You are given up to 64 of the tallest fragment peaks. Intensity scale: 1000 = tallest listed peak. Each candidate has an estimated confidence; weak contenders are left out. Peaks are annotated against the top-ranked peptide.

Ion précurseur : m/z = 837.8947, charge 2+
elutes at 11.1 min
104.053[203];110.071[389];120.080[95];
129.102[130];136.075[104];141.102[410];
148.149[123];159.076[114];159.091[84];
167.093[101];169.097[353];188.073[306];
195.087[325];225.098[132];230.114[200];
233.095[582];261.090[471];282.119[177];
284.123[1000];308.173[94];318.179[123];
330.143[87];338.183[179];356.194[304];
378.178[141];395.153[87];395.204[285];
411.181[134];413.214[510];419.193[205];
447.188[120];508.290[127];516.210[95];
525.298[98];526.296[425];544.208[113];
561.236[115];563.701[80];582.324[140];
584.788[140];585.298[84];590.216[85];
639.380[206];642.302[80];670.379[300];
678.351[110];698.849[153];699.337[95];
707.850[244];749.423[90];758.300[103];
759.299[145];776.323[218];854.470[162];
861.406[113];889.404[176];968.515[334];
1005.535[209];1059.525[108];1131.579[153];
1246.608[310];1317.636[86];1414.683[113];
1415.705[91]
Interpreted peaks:
- 104.053: immonium M
- 110.071: immonium H
- 136.075: immonium Y
- 141.102: internal PA-CO
- 167.093: internal GH-CO
- 169.097: internal PA
- 195.087: internal GH
- 225.098: internal HS
- 233.095: a2
- 261.090: b2
- 282.119: internal GHS
- 284.123: internal PAD
- 308.173: internal IGH
- 330.143: a3
- 338.183: y3-H2O
- 356.194: y3
- 395.204: y4-H2O
- 413.214: y4
- 447.188: internal PADY
- 508.290: y5-H2O
- 516.210: a5
- 526.296: y5
- 544.208: b5
- 639.380: y6
- 698.849: y13-H2O^2+
- 699.337: y13-NH3^2+
- 707.850: y13^2+
- 749.423: y7-H2O
- 854.470: y8
- 968.515: y9
- 1131.579: y10
- 1246.608: y11
- 1317.636: y12
- 1414.683: y13
Top hit: MEPADYNSQIIGHSI
Confidence: confident
Alternatives: n/a
Modified residues: none
Chemical formula: C72H111N19O25S
Share of listed intensity explained: 67%
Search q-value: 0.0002
Observed mass: 1673.775 Da
Order not fixed by the main ion series: M1-E2, S8-Q9, H13-I15

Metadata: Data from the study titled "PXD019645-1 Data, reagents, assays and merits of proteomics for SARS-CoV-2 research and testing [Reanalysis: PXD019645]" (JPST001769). Cell line proteomes, likely fractionated for deep coverage and in part stable isotope labelled; LC-MS/MS on Orbitrap Fusion Lumos; reprocessed with MaxQuant. The protease used was trypsin. The spectra were recorded on Orbitrap Fusion Lumos.